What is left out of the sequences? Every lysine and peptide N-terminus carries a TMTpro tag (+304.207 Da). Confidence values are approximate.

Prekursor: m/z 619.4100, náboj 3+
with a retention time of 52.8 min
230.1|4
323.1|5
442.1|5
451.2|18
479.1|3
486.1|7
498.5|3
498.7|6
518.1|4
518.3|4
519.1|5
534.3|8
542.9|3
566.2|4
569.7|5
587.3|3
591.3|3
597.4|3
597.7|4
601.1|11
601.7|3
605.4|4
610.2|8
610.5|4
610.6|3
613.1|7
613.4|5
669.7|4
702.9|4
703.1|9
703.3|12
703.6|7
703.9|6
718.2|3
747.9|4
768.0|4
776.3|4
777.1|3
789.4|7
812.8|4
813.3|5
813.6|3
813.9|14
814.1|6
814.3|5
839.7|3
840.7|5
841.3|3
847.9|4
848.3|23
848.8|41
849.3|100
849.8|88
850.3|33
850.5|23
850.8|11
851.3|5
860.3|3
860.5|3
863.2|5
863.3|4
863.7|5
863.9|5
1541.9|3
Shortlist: {"GGVSLAALKK": 0.90}
Modifications: only the fixed ones | Mass error: +0.3 ppm | Intensity explained: 10% | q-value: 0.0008 | Protein: Histone H1.1 (H1-1, Q02539) | Residues: 58-67
What each peak is: {"y1": 451.2, "y4(2+)": 534.3, "b3": 518.1, "b4": 605.4, "b6": 789.4, "b7": 860.3, "b9(2+)": 703.3, "b4-H2O": 587.3}

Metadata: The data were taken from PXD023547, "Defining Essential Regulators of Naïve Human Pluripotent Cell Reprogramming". The specimen is from Homo sapiens. The sample: material: pluripotent stem cell chromatin; extract: anti-PCGF3+5 chromatin immunoprecipitation (RIME). Cleavage enzyme: trypsin. Spectra were acquired by CID fragmentation; the instrument was Orbitrap Fusion Lumos. The fragment scans are low resolution (about ±0.5 m/z).